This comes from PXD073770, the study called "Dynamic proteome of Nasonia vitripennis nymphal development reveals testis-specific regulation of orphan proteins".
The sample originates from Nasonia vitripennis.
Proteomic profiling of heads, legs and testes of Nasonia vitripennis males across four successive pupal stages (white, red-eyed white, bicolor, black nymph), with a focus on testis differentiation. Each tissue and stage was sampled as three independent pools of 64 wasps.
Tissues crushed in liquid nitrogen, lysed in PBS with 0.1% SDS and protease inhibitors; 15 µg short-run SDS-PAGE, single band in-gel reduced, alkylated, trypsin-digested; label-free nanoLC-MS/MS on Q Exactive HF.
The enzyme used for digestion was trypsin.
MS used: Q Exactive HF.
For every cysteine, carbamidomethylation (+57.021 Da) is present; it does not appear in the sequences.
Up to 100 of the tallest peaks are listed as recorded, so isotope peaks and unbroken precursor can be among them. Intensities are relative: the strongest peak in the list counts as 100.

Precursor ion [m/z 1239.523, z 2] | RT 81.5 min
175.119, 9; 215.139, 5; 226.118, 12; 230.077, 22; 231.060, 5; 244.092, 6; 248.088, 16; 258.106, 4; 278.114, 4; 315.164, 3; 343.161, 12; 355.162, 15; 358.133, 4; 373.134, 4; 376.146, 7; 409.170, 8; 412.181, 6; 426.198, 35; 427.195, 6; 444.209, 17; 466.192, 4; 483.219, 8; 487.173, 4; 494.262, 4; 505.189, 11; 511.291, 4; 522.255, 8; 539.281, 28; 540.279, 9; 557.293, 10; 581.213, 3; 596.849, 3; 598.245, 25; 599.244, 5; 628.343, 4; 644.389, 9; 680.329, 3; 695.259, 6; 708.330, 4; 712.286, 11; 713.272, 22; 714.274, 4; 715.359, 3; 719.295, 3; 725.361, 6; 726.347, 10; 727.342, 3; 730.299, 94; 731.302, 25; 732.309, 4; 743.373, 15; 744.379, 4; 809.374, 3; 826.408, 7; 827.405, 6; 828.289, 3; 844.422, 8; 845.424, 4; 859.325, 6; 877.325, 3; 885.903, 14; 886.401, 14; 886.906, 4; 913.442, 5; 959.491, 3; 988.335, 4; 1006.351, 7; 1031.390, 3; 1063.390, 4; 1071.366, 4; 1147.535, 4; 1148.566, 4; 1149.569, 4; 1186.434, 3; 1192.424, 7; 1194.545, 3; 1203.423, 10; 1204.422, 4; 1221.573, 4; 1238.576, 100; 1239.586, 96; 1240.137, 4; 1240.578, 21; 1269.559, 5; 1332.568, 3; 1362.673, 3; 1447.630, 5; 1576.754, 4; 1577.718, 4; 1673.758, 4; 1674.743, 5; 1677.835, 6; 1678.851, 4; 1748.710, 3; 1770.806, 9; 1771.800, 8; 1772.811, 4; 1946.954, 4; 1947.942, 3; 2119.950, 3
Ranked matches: {"DNLTLWTSDTQGDGDEPQEGADN": "90%"}
Calculated monoisotopic mass: 2477.0102 Da | Explained intensity: 50% | Cleavages seen: 12 of 22 | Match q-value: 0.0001 | Precursor neutral mass: 2477.031 Da | Order not fixed by the main ion series: D1-N2, S8-T10, Q11-D13, G14-E16, P17-Q18, G20-A21, D22-N23
Fragment matches: y7 (730.299); b4-H2O (426.198); b5-H2O (539.281); y7 M+1 (731.302); int(PQEGAD) (598.245); b2 (230.077); y7-NH3 (713.272); b4 (444.209); y2 (248.088); b6 (743.373); int(EPQ) (355.162); int(PQ) (226.118); b3 (343.161); y5 (505.189); y7-H2O (712.286); b5 (557.293); b6-NH3 (726.347); b7 (844.422); int(PQEGA) (483.219); b7-H2O (826.408); y4 (376.146); int(GAD) (244.092); b6-H2O (725.361); b7-H2O M+1 (827.405); int(PQEG) (412.181); int(LT) (215.139); int(PQEGAD) M+1 (599.244); b8-H2O (913.442); y2-NH3 (231.060); b13 (1447.630); y7-NH3 M+1 (714.274); int(EGAD) (373.134); b6 M+1 (744.379); int(QE) (258.106); b7 M+1 (845.424); y5-H2O (487.173); y4-H2O (358.133); y7 M+2 (732.309); b10 (1147.535); y10 (1031.390); a3 (315.164); b16 (1748.710)